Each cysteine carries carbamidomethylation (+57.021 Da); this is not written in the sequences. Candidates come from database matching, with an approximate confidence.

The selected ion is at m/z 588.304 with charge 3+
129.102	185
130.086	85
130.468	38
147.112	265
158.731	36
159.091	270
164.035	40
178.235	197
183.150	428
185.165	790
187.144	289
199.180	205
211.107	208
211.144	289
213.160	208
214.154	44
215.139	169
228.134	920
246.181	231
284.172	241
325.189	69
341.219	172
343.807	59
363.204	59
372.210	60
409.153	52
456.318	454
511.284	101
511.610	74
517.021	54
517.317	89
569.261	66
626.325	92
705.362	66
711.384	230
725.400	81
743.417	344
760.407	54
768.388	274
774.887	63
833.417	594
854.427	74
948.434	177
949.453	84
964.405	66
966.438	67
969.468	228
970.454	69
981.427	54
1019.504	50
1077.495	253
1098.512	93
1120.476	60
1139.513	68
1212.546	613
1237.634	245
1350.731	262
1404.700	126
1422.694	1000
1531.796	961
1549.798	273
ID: VQLPINEN(+0.98)EVDNIHK
Estimated confidence: 98%
Bonds covered: 10 of 14
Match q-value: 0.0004
Order taken from the database: V1-Q2, P4-I5, D11-I13
Identified fragments: y1-H2O at 129.102 | y1-NH3 at 130.086 | y1 at 147.112 | b2-NH3 at 211.107 | b2 at 228.134 | y2 at 284.172 | internal PIN at 325.189 | b3 at 341.219 | y6^2+ at 363.204 | internal PINEN(+0.98) at 569.261 | y5 at 626.325 | y6 at 725.400 | y13^2+ at 768.388 | y7 at 854.427 | y8 at 969.468 | y9 at 1098.512 | y10 at 1212.546 | y12-H2O at 1404.700 | y12 at 1422.694

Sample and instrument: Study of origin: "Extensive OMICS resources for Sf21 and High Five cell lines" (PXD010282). The study's record names Spodoptera frugiperda and Trichoplusia ni. Sample conditions: strain: High Five; material: cells; extract: tryptic peptides, high pH reversed-phase prefractionated; method: MaxQuant Andromeda peak list, HCD FTMS. The peptides result from digestion with trypsin. Fragment peaks have been charge-reduced to 1+ wherever their charge could be determined.